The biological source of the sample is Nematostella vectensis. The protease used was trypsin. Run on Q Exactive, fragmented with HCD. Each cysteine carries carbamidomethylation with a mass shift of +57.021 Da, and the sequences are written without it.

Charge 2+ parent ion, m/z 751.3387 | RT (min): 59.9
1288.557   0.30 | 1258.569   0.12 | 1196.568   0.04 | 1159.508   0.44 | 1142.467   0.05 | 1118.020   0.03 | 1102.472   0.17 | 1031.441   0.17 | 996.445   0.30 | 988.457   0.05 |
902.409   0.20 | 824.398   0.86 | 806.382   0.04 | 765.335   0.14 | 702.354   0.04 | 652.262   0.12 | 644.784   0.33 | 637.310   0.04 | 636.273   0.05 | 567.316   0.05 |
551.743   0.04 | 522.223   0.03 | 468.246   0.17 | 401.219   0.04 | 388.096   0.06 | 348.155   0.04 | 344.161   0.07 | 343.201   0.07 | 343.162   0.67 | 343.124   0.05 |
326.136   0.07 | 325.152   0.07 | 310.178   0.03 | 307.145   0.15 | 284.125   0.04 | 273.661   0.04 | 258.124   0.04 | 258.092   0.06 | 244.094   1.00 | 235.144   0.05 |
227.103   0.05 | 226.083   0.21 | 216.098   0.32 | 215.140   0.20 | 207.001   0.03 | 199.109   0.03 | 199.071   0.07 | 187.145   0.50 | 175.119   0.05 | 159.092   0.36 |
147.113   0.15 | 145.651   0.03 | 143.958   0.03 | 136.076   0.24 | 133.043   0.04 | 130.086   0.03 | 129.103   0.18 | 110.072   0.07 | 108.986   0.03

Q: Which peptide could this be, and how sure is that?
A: NEVYGDPCVGTYK 0.99

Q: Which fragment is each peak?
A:
- 147.113: y1+
- 310.178: y2+
- 468.246: y4+
- 567.316: y5+
- 824.398: y7+
- 996.445: y9+
- 1159.508: y10+
- 1258.569: y11+
- 244.094: b2+
- 343.162: b3+
- 129.103: y1-H2O+
- 130.086: y1-NH3+
- 806.382: y7-H2O+
- 226.083: b2-H2O+
- 325.152: b3-H2O+
- 326.136: b3-NH3+
- 216.098: a2+
- 258.092: int(PC)
- 133.043: imm. C(cam)
- 136.076: imm. Y

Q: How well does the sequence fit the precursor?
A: Calc. m/z 751.3350, error +4.9 ppm.